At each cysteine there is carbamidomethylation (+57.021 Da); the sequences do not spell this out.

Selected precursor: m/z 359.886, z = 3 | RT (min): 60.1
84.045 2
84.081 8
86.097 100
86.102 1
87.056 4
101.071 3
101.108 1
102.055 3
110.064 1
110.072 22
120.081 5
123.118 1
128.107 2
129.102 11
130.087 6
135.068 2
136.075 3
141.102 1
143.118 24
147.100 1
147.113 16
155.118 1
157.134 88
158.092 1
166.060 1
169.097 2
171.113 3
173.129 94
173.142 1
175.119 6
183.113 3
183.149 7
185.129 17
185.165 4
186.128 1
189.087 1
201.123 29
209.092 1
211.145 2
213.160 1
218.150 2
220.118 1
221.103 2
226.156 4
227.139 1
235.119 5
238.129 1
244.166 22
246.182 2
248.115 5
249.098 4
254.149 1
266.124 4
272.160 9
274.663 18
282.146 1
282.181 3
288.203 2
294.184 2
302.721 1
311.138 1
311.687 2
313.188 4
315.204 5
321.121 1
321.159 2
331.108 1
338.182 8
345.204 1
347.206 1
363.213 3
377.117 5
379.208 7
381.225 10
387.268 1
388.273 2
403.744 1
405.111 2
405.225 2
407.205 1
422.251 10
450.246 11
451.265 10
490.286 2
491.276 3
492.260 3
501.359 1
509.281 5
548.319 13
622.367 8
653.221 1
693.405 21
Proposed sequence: AISLALQHPK
Estimated confidence: almost certain, 99%
Runners-up: n/a
Mods: none
Chemical formula: C49H84N14O13
Protein's organism: Caenorhabditis elegans
Measured neutral mass: 1076.636 Da
Matched peaks: 147.113: y1 +K, 244.166: y2 +P, 381.225: y3 +H, 509.281: y4 +Q, 622.367: y5 +L, 311.687: y5++, 693.405: y6 +A, 347.206: y6++, 403.744: y7++ +L, 185.129: b2 +AI, 272.160: b3 +S, 129.102: y1-H2O, 130.087: y1-NH3, 226.156: y2-H2O, 227.139: y2-NH3, 363.213: y3-H2O, 491.276: y4-H2O, 492.260: y4-NH3, 254.149: b3-H2O, 157.134: a2, 173.129: internal IS-CO, 183.113: internal IS-H2O, 201.123: internal IS, 235.119: internal HP, 238.129: internal QH-CO, 266.124: internal QH, 313.188: internal ALQ, 379.208: internal LQH, 450.246: internal ALQH, 84.045: imm(Q-NH3), 84.081: imm(K-NH3), 86.097: imm(L/I), 101.071: imm(Q), 101.108: imm(K), 110.072: imm(H)

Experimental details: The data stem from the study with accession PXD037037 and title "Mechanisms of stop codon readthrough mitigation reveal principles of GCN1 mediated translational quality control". Species in the dataset: Caenorhabditis elegans and Homo sapiens. Proteolysis: trypsin. The instrument was Q Exactive HF, and the fragmentation method was HCD.